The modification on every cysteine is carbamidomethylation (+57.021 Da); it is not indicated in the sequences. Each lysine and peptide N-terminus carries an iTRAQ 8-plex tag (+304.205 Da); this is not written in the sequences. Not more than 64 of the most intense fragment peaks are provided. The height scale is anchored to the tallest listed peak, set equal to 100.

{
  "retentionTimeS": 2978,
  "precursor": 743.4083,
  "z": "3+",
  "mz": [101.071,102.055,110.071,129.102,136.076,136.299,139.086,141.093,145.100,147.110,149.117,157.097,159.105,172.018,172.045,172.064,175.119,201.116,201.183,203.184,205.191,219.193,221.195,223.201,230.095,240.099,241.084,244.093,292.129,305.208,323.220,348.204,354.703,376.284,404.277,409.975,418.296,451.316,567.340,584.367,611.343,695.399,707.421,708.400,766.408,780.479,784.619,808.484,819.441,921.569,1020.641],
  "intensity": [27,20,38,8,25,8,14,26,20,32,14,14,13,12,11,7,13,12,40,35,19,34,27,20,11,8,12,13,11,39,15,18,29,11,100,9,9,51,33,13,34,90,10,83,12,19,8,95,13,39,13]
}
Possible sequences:
1. VYQLLVNEQEPCK (prob. 99%)
PTMs: only the fixed ones
Chemical formula: C85[13C]14H162N24[15N]2O29S
Monoisotopic mass: 2227.2132 Da
Mass error: -4.5 ppm
Matched intensity: 53%
Bonds covered: 9 of 12
Residues whose order the peaks leave open: N7-E10
Fragment ions: 451.316 = y1, 611.343 = y2, 708.400 = y3, 354.703 = y3^2, 404.277 = b1, 567.340 = b2, 695.399 = b3, 808.484 = b4, 921.569 = b5, 1020.641 = b6, 819.441 = y4-18, 376.284 = a1, 244.093 = int NE, 292.129 = int YQ, 101.071 = imm Q, 102.055 = imm E, 136.076 = imm Y

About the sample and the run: Sample: Capra hircus. Sample conditions: strain: Anhui white goat; material: ovary; itraq mix: prepubertal and pubertal ovaries. Proteins were cut into peptides with trypsin. Spectrometer: Q Exactive HF.